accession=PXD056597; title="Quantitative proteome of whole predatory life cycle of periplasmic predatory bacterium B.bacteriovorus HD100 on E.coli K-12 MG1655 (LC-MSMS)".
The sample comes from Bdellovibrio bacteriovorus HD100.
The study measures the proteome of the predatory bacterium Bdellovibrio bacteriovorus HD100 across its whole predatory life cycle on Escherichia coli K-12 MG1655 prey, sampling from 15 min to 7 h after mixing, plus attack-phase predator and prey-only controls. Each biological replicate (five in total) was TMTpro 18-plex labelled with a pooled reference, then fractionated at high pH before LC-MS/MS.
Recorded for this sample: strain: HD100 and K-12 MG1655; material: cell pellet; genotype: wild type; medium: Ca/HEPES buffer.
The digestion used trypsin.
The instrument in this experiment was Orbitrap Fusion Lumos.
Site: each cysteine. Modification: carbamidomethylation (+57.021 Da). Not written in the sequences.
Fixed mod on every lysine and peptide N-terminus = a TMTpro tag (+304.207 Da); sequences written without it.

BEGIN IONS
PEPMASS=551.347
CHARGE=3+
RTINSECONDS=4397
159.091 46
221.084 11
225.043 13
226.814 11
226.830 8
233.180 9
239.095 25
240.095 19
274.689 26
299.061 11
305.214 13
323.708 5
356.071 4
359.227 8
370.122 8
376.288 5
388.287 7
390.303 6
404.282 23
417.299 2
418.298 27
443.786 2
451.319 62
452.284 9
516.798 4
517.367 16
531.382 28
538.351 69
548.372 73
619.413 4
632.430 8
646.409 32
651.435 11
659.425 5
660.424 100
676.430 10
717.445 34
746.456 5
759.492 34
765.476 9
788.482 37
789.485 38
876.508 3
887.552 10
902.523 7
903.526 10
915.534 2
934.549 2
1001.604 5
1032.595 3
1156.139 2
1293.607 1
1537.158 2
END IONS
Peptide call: ILEVQNLSK (confident)
PTMs: only the fixed ones
Chemical formula: C62[13C]14H132N14[15N]4O21
Monoisotopic mass: 1651.0166 Da
Source protein: Uncharacterized protein (Bd0413, Q6MQP7)
Interpreted peaks: 305.214 -> whole tag; 390.303 -> a1; 418.298 -> b1; 451.319 -> y1; 531.382 -> b2; 538.351 -> y2; 632.430 -> a3; 651.435 -> y3; 660.424 -> b3; 759.492 -> b4; 765.476 -> y4; 876.508 -> y5-NH3; 887.552 -> b5
Probable second peptide in the scan: VIEAAWGAPK, 3+, precursor 550.67. Ions: 517.367 -> b2; 548.372 -> y2; 619.413 -> y3; 646.409 -> b3; 676.430 -> y4; 717.445 -> b4; 788.482 -> b5